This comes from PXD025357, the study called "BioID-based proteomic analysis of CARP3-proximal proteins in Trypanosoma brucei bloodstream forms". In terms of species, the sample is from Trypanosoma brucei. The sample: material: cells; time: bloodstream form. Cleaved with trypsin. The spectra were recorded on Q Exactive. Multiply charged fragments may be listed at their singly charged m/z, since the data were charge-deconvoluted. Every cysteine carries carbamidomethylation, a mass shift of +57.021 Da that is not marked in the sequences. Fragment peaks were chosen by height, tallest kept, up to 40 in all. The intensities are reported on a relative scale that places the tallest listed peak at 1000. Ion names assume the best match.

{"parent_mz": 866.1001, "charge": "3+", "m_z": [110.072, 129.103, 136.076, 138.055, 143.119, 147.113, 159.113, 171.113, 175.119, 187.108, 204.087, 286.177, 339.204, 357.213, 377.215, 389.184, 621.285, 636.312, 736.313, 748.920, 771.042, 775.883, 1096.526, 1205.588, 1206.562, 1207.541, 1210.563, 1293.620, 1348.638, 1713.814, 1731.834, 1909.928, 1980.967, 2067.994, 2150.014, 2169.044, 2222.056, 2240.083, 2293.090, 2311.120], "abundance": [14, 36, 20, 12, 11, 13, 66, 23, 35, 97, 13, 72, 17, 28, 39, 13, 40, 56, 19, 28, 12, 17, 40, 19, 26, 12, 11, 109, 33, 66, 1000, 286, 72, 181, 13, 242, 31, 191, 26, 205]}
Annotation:
y(1) +R	175.12
y(3) +TT	377.22
y(5) +ED	621.29
y(6) +D	736.31
y(11)	1348.64
y(14) +HLD	1713.81
y(16) +PV	1909.93
y(17) +A	1980.97
y(18) +S	2067.99
y(19) +T	2169.04
y(20) +A	2240.08
y(21) +A	2311.12
y(21)(3+)	771.04
y(22)(2+) +V	1205.59
b(2) +SV	187.11
b(3) +V	286.18
b(4) +A	357.21
y(20)-H2O	2222.06
y(21)-H2O	2293.09
b(4)-H2O	339.20
a(2)	159.11
int(VA-CO)	143.12
int(VA)	171.11
Imm-H	110.07
Putative peptide: SVVAATSAPVHLDVLREDDEDTTR
Estimated confidence: 99%
Modified residues: none | Theoretical neutral mass: 2595.2776 Da | Share of listed intensity explained: 56% | Backbone bonds with an ion: 13 of 23 | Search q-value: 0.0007 | Stretches of unproven order: S1-V2, P9-V10, H11-D13, V14-D18, E20-D21